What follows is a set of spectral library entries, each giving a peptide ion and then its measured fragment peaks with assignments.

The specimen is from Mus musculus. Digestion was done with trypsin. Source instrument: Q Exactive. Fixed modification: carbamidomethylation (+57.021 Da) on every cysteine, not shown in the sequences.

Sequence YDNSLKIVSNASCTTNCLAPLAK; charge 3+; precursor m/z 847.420
105.067	37	?
129.103	201	y1-H2O
130.087	77	y1-NH3
133.044	126	Imm-C(cam)
136.077	210	Imm-Y
147.114	131	y1
171.078	35	?
183.151	98	int(PL-CO)
185.093	35	?
200.141	44	y2-H2O
202.084	81	int(NS)
211.146	86	int(PL)
216.100	25	int(TN)
218.152	310	y2
233.094	30	?
242.188	27	int(LK)
248.071	40	int(SC)
251.104	62	a2
273.121	36	int(SNA)
275.083	46	int(NC)
279.099	109	b2
282.184	128	int(LAP)
299.102	28	?
300.194	28	int(IVS)
331.236	47	y3
342.143	26	?
345.163	30	int(CLA)
353.222	27	int(APLA)
388.167	34	int(NCL)
393.143	38	b3
410.279	36	y4-H2O
428.290	999	y4
430.197	30	int(DNSL)
462.165	44	b4-H2O
477.178	27	int(CTTN)
480.178	49	b4
481.316	36	?
499.328	276	y5
547.263	20	?
559.287	41	b10-NH3 2+
565.270	22	a5
575.250	54	b5-H2O
576.237	35	b5-NH3
593.264	46	b5
594.803	27	b11-NH3 2+
603.311	51	b11 2+
612.416	88	y6
646.833	26	b12 2+
721.353	32	b6
772.445	105	y7
816.433	23	b7-H2O
818.889	16	b15-H2O 2+
819.405	38	?
834.443	101	b7
886.486	134	y8
933.512	109	b8
987.537	137	y9
1020.536	37	b9
1088.587	124	y10
1090.579	16	?
1205.605	39	?
1248.616	46	y11
1292.646	28	?
1335.626	41	?
How sure: 99%